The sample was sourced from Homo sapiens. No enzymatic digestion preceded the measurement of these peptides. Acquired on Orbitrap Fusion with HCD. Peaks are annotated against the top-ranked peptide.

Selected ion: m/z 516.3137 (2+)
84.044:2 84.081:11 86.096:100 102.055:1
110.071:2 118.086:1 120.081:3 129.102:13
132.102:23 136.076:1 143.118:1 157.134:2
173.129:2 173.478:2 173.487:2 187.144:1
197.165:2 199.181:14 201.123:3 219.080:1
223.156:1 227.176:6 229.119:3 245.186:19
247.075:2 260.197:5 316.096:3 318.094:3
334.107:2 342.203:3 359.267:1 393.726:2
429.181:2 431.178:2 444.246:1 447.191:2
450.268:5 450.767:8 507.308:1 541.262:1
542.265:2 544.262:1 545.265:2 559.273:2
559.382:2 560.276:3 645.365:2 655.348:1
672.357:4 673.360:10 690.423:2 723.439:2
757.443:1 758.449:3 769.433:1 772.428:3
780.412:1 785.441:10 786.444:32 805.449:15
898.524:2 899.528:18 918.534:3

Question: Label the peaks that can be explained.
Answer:
84.081 → K-NH3 immonium
86.096 → L/I immonium
132.102 → y1
173.129 → internal SL-CO
199.181 → a2
201.123 → internal SL
219.080 → internal MS
227.176 → b2
229.119 → internal LD
247.075 → internal DM
260.197 → y2
316.096 → internal DMS-H2O
334.107 → internal DMS
342.203 → b3
359.267 → y3
447.191 → internal LDMS
450.767 → b8++
507.308 → parent-H2O++
542.265 → b5-H2O
559.382 → y5
560.276 → b5
645.365 → a6
655.348 → b6-H2O
673.360 → b6
690.423 → y6
772.428 → b7
805.449 → y7
918.534 → y8

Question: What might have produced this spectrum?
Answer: LLDMSLVKL, probability 0.99
Likely co-fragmented peptide: KLSDDLILL (2+), giving y2 245.186, b4 444.246, b5 559.273, b6 672.357, b7 785.441, b8 898.524